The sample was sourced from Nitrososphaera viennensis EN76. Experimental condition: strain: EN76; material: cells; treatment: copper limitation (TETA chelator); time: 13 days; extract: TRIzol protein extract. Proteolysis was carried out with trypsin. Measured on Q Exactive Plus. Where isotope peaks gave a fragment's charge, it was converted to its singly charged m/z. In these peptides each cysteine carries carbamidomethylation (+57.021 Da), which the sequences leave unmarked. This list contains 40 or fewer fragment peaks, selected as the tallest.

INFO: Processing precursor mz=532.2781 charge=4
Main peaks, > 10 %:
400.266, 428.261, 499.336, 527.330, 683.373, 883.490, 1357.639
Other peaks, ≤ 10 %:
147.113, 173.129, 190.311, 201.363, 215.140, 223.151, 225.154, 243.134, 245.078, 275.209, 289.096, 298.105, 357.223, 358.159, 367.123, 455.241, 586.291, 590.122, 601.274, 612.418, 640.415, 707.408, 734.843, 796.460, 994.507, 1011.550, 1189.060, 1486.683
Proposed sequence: RSLAVIEDACQSLGSTYKK
Reliability: 99%
Modified residues: only the fixed ones | Precursor error: -0.2 ppm | Intensity explained: 90% | Backbone bonds with an ion: 12 of 18 | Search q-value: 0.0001 | Observed mass: 2125.083 Da
Fragment matches:
m/z 147.113: y1+
m/z 215.140: internal IE-CO
m/z 243.134: internal IE
m/z 245.078: internal ED
m/z 275.209: y2+
m/z 289.096: internal CQ
m/z 357.223: b3+
m/z 358.159: internal IED
m/z 400.266: a4+
m/z 428.261: b4+
m/z 499.336: a5+
m/z 527.330: b5+
m/z 586.291: y10++
m/z 612.418: a6+
m/z 640.415: b6+
m/z 683.373: y6+
m/z 734.843: y13-H2O++
m/z 796.460: y7+
m/z 883.490: y8+
m/z 1011.550: y9+
m/z 1357.639: y12+
m/z 1486.683: y13+